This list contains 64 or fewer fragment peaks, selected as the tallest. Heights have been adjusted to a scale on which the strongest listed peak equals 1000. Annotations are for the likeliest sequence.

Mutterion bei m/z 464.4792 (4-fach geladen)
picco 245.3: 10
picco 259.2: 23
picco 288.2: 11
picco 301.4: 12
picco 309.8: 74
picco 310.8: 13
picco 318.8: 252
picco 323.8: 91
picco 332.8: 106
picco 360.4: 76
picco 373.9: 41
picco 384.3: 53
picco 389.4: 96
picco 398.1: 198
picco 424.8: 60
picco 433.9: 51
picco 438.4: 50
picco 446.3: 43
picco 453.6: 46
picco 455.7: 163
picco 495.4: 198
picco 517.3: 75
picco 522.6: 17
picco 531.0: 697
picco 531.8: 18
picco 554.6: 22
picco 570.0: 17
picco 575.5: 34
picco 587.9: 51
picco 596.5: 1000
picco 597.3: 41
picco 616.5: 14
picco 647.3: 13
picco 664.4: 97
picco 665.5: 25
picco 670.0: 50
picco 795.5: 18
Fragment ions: 373.9 -> y6++, 438.4 -> y7++ +E, 495.4 -> y8++ +N, 531.0 -> y9++ +A, 596.5 -> y10++ +M, 670.0 -> y11++ +F, 575.5 -> y14+++ +RQT, 517.3 -> b4, 259.2 -> b4++, 664.4 -> b5 +F, 332.8 -> b5++, 433.9 -> b7++ +MA, 323.8 -> b5-H2O++, 389.4 -> b6-H2O++, 424.8 -> b7-H2O++, 665.5 -> b5 M+1
Proposed peptides:
1) MRQTFMANESNIERK - 99%
Mods: none; Mass error: +0.0 ppm; From protein: Large ribosomal subunit protein uL13 (rplM, A6QJ60); Position in protein: 1-15; Protein's organism: Staphylococcus aureus; Order taken from the database: R2-T4, S10-K15

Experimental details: The material is from Staphylococcus aureus subsp. aureus str. Newman. Recorded for this sample: strain: Newman; material: cells; medium: chemically defined medium without methionine; treatment: methionine addition after methionine deprivation; dose: 10 mM methionine. Digestion: trypsin. MS2 resolution: low (0.5 m/z tolerance).